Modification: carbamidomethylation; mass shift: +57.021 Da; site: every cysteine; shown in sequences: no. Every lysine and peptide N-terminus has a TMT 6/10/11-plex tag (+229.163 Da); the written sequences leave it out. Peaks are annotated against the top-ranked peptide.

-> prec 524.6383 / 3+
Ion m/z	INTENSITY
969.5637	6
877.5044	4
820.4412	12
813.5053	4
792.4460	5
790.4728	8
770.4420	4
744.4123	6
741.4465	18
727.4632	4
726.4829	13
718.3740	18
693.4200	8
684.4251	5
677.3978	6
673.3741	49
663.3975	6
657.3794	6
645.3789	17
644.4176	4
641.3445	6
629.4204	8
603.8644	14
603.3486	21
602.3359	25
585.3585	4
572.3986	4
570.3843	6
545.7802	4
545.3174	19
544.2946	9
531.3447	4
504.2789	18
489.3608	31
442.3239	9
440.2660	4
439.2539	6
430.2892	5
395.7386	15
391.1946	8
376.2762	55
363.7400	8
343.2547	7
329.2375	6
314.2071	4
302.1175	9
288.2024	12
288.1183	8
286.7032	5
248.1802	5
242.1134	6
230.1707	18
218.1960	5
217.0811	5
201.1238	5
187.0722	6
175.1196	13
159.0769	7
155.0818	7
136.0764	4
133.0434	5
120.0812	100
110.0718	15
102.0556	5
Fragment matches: 175.12 y1, 391.19 y3, 504.28 y4, 603.35 y5, 718.37 y6, 343.25 b1, 442.32 b2, 570.38 b3, 684.43 b5, 741.45 b6, 969.56 b8, 102.06 imm. E, 230.17 whole tag
Likeliest peptide: LVQGGGLDVLSER
Reliability: very high
Other possibilities: none found
Precursor error: +3.1 ppm; Bond coverage: 10 of 12; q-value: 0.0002

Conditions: Origin (species): Rattus norvegicus. Sample conditions: material: adenohypophysis; multiplexed conditions: negative control and GnRH (gonadorelin) treated. Enzyme used for proteolysis: trypsin. Acquisition: HCD on Q Exactive HF.